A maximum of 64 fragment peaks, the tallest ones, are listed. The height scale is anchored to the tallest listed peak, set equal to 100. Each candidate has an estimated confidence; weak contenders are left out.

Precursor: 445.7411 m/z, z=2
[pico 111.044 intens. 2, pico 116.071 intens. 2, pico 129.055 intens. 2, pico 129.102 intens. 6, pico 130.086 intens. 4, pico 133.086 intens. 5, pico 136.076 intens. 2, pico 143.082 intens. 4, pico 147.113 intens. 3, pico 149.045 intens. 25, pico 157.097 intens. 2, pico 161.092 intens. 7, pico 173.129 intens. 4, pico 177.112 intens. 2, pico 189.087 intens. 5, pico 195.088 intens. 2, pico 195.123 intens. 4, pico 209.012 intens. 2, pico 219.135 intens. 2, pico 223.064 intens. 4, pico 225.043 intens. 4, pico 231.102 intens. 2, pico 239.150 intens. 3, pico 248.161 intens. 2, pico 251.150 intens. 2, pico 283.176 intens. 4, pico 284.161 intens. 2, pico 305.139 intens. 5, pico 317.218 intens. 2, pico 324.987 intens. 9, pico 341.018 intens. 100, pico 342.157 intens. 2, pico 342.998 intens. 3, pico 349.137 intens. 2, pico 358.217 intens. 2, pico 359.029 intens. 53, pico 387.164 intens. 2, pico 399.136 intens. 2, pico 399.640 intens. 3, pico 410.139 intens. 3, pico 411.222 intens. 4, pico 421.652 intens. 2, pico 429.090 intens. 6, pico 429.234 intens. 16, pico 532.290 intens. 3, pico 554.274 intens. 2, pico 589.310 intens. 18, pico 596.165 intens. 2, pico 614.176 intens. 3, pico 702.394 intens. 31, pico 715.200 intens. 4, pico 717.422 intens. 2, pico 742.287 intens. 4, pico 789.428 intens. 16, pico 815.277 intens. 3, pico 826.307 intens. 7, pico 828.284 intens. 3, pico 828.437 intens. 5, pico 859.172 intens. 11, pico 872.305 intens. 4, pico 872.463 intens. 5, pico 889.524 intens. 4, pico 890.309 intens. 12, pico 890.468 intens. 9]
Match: TSLGHFTK [firm]
Mods: none | Chemical formula: C40H63N11O12 | Mass error: +2.1 ppm | Matched intensity: 20% | Protein: Serine/threonine-protein kinase WNK1 (WNK1, Q9H4A3) | Location: 2311-2318 | Organism: Homo sapiens | Neutral mass: 889.468 Da | Stretches of unproven order: H5-F6
Assignments:
- 147.113: y1
- 248.161: y2
- 532.290: y4
- 589.310: y5
- 702.394: y6
- 789.428: y7
- 189.087: b2
- 129.102: y1-H2O
- 130.086: y1-NH3
- 284.161: b3-H2O
- 161.092: a2

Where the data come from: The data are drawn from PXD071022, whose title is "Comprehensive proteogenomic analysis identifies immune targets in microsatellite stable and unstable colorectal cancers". The biological material was derived from Homo sapiens. Frozen tumour tissue was homogenised and lysed in CHAPS. MHC I complexes were immunoprecipitated with W6/32, eluted with acid and peptides desalted on C18 stage tips. Runs used a nanoLC Aurora 25 cm C18 column with a 106 min gradient on an Orbitrap Ascend in DDA mode. The sample: material: primary tumor tissue (colon); clinical group: gastrointestinal stromal tumor; extract: HLA class I peptides (W6/32 immunoprecipitation). Which protease was used? None; the peptides were measured undigested. Mass spectrometer used: Orbitrap Ascend.